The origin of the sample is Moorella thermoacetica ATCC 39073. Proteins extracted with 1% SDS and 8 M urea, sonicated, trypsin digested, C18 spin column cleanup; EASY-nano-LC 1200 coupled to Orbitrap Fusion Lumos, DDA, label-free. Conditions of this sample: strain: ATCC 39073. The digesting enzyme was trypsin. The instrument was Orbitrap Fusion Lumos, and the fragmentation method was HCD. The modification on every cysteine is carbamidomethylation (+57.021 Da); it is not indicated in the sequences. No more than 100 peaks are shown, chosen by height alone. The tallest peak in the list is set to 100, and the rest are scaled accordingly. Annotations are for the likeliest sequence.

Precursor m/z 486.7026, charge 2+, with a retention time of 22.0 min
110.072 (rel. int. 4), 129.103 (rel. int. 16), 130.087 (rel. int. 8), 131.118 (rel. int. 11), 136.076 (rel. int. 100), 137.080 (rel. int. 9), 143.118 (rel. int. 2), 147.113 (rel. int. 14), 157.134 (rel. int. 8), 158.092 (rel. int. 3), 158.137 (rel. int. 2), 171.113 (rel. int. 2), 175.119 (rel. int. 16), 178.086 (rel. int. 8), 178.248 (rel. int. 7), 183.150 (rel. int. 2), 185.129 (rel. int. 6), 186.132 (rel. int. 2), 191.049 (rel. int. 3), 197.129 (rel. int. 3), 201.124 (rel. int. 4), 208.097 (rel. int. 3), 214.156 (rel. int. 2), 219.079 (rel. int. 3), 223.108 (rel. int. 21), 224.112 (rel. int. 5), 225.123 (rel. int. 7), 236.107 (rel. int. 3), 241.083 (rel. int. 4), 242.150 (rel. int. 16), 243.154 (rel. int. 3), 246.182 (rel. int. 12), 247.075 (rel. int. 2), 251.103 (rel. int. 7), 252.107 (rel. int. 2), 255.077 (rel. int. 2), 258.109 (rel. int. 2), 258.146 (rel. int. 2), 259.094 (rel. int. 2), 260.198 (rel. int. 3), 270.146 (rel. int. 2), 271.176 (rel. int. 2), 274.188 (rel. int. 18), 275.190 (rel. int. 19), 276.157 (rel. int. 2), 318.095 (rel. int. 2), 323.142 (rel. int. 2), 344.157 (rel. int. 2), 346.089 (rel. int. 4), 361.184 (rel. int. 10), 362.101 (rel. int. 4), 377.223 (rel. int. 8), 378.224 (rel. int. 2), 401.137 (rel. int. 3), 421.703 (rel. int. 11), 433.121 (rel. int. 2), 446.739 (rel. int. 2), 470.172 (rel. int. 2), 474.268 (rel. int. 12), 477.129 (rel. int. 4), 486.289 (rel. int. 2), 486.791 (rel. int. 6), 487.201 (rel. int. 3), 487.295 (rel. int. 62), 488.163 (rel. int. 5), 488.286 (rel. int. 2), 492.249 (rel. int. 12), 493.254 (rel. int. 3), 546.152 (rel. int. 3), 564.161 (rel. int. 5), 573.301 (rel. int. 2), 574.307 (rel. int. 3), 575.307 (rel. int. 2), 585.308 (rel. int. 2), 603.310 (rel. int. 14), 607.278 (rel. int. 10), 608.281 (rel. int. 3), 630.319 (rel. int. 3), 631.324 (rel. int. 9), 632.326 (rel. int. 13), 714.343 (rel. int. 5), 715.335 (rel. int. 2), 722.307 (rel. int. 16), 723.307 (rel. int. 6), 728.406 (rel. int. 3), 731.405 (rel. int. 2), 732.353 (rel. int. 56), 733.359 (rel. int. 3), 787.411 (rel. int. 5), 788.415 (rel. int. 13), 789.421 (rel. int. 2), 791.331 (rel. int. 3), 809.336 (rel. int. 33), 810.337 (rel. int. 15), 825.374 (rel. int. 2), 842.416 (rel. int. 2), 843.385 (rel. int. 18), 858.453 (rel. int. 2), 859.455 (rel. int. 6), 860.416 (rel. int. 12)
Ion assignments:
Y immonium	136.076
y7	809.336
a2	223.108
y6	722.307
y1-H2O	129.103
y7 13C	810.337
y1	147.113
y2	246.182
y4	492.249
y5	607.278
Y immonium 13C	137.080
y3	377.223
y1-NH3	130.087
b2	251.103
y6 13C	723.307
a2 13C	224.112
internal DN(deam)M	362.101
internal DDN(deam)M	477.129
internal DDN(deam)	346.089
y4 13C	493.254
y5 13C	608.281
y7-H2O	791.331
internal SDDN(deam)	433.121
y3 13C	378.224
b2 13C	252.107
internal SDD	318.095
Top candidate: YSDDN(deam)MVK [confident]
PTMs: deamidation on N5; Molecular formula: C40H61N9O17S; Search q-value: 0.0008; Source protein: Copper amine oxidase-like protein (Moth_2343, Q2RG10); Protein's organism: Moorella thermoacetica; Measured neutral mass: 971.391 Da